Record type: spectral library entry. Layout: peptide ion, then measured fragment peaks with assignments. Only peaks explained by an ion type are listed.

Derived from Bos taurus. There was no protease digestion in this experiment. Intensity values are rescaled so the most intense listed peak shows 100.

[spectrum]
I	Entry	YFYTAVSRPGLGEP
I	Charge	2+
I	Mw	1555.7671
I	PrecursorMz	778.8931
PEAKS
1) [116.07, 20] [y1]
2) [120.08, 8] [imm(F)]
3) [136.08, 28] [imm(Y)]
4) [227.10, 4] [y2-H2O]
5) [237.12, 5] [internal-YT-CO]
6) [247.11, 2] [internal-YT-H2O]
7) [265.12, 6] [internal-YT]
8) [283.14, 60] [a2]
9) [311.14, 57] [b2]
10) [318.14, 5] [internal-YTA-H2O]
11) [336.15, 3] [internal-YTA]
12) [394.17, 4] [internal-FYT-H2O]
13) [412.19, 2] [internal-FYT]
14) [454.23, 12] [y5-H2O]
15) [474.20, 10] [b3]
16) [483.22, 4] [internal-FYTA]
17) [557.24, 5] [b4-H2O]
18) [569.29, 22] [y6]
19) [575.25, 7] [b4]
20) [618.29, 3] [a5]
21) [628.28, 5] [b5-H2O]
22) [646.29, 7] [b5]
23) [697.36, 10] [y13++]
24) [725.39, 13] [y7]
25) [727.34, 3] [b6-H2O]
26) [745.35, 3] [b6]
27) [812.42, 61] [y8]
28) [911.49, 75] [y9]
29) [982.53, 73] [y10]
30) [988.48, 44] [b8]
31) [1083.58, 90] [y11]
32) [1228.62, 17] [y12-H2O]
33) [1246.64, 100] [y12]
34) [1255.64, 11] [b11]
35) [1312.66, 7] [b12]
36) [1393.71, 4] [y13]
37) [1413.72, 6] [a13]
38) [1423.69, 7] [b13-H2O]
39) [1441.71, 43] [b13]
Reliability: almost certain

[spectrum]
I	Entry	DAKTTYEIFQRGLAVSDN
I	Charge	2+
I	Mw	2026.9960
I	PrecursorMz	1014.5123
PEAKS
1) [298.14, 2] [b3-NH3]
2) [315.17, 1] [b3]
3) [335.12, 2] [y3]
4) [416.22, 3] [b4]
5) [499.25, 1] [b5-H2O]
6) [505.23, 2] [y5]
7) [680.32, 1] [b6]
8) [809.37, 2] [b7]
9) [831.43, 2] [y8]
10) [948.48, 2] [b17++]
11) [1106.57, 4] [y10]
12) [1219.64, 5] [y11]
13) [1330.68, 2] [y12-H2O]
14) [1348.69, 4] [y12]
15) [1511.74, 3] [y13]
16) [1594.83, 6] [b14]
17) [1612.80, 5] [y14]
18) [1693.89, 5] [b15]
19) [1713.83, 2] [y15]
20) [1912.97, 8] [y17]
21) [2028.01, 100] [prec]
Reliability: almost certain